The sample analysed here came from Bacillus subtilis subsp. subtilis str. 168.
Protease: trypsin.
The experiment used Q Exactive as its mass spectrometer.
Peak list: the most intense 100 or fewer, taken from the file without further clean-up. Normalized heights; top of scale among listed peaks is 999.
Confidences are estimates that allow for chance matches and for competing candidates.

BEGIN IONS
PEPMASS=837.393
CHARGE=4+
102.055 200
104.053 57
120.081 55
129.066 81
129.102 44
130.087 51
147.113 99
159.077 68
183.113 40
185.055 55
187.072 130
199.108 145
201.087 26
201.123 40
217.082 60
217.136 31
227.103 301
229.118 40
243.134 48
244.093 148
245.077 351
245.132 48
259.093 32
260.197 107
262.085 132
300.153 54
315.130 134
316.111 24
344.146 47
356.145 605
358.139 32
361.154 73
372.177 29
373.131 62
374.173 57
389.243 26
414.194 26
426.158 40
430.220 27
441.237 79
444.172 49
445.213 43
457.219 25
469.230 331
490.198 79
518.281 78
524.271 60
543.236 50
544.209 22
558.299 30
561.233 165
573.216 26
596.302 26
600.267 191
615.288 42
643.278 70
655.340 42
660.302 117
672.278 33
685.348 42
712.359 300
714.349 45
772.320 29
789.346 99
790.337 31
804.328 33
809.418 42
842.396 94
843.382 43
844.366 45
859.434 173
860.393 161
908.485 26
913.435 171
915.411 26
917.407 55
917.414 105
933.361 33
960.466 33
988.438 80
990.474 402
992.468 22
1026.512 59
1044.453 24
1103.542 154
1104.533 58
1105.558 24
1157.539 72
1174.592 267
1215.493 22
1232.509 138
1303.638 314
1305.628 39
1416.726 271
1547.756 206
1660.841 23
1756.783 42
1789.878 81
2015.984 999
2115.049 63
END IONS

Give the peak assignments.
| m/z | ion |
|---|---|
| 147.113 | y1+ +K |
| 260.197 | y2+ +I |
| 389.243 | y3+ +E |
| 518.281 | y4+ +E |
| 655.340 | y5+ +H |
| 712.359 | y6+ +G |
| 859.434 | y7+ +F |
| 430.220 | y7++ |
| 990.474 | y8+ +M |
| 1103.542 | y9+ +I |
| 1174.592 | y10+ +A |
| 1303.638 | y11+ +E |
| 1416.726 | y12+ +L |
| 1547.756 | y13+ +M |
| 1660.841 | y14+ +I |
| 1789.878 | y15+ +E |
| 2015.984 | y17+ +PE |
| 2115.049 | y18+ +V |
| 187.072 | b2+ +DA |
| 300.153 | b3+ +I |
| 414.194 | b4+ +N |
| 561.233 | b5+ +M(ox) |
| 660.302 | b6+ +V |
| 789.346 | b7+ +E |
| 860.393 | b8+ +A |
| 917.407 | b9+ +G |
| 988.438 | b10+ +A |
| 1232.509 | b12+ +DE |
| 129.102 | y1-H2O+ |
| 130.087 | y1-NH3+ |
| 842.396 | y7-NH3+ |
| 544.209 | b5-NH3+ |
| 596.302 | b6-CH4SO+ |
| 643.278 | b6-NH3+ |
| 772.320 | b7-NH3+ |
| 1215.493 | b12-NH3+ |
| 159.077 | a2+ |
| 129.066 | int. AG |
| 199.108 | int. PE-CO |
| 201.087 | int. EA |
| 201.123 | int. VE-CO |
| 217.082 | int. DE-CO |
| 217.136 | int. IM-CO |
| 227.103 | int. PE |
| 229.118 | int. VE |
| 243.134 | int. EI |
| 244.093 | int. GAD |
| 245.077 | int. DE |
| 245.132 | int. IM |
| 259.093 | int. EE |
| 262.085 | int. NM(ox) |
| 315.130 | int. AGAD |
| 316.111 | int. ADE |
| 344.146 | int. DEV |
| 356.145 | int. PEE |
| 361.154 | int. NM(ox)V |
| 372.177 | int. EEI |
| 374.173 | int. EIM |
| 445.213 | int. MLEA |
| 469.230 | int. PEEI |
| 490.198 | int. NM(ox)VE |
| 600.267 | int. PEEIM |
| 102.055 | imm. E |
| 104.053 | imm. M |
| 120.081 | imm. F |

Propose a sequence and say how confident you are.
DAINM(ox)VEAGADEVPEEIMLEAIMFGHEEIK
Assignment confidence: high

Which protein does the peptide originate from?
Polyribonucleotide nucleotidyltransferase (pnp, P50849), residues 184 to 213.